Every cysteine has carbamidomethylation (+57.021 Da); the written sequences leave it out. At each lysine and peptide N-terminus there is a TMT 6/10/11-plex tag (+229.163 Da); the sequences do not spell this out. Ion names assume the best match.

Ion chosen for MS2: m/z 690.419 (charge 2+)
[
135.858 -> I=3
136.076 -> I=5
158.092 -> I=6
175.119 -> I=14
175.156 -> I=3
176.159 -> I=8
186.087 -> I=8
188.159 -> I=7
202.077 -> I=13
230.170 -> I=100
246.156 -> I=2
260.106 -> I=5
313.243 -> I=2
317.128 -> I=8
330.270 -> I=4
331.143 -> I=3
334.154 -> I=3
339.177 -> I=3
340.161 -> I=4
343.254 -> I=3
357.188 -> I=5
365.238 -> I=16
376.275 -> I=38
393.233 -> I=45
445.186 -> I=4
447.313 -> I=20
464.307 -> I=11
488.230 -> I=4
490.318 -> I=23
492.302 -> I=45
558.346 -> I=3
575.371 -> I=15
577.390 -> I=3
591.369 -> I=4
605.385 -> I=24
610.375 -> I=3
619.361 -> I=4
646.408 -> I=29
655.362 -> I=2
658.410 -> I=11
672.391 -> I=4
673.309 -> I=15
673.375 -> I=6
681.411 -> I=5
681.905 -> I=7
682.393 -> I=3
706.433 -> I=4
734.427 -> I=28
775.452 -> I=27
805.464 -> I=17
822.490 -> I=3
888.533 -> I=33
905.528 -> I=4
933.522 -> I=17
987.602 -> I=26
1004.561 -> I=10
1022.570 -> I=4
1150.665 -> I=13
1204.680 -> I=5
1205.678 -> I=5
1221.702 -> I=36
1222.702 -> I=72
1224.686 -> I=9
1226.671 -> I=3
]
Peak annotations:
mz,ion
376.275,y1 +K
447.313,y2 +A
575.371,y3 +Q
646.408,y4 +A
775.452,y5 +E
888.533,y6 +I
987.602,y7 +V
393.233,b1 +Y
492.302,b2 +V
605.385,b3 +I
734.427,b4 +E
805.464,b5 +A
933.522,b6 +Q
1004.561,b7 +A
558.346,y3-17
365.238,a1
464.307,a2
577.390,a3
706.433,a4
905.528,a6
681.411,precursor-18^2
681.905,precursor-17^2
136.076,imm. Y
230.170,cleaved tag
Assignment: YVIEAQAK - 99%
Elemental formula: C58[13C]8H108N12[15N]2O17
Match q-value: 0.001
Protein match: Band 7 family protein (AOB46_13945, A0A0N0IVG0)
Residues: 417-424

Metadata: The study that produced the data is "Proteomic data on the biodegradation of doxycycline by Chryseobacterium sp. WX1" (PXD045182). Species of origin: Chryseobacterium sp. P567. Recorded for this sample: strain: WX1; material: cells; time: 24 h; medium: doxycycline degradation medium. Protease: trypsin. Acquisition: HCD on Orbitrap Exploris 480.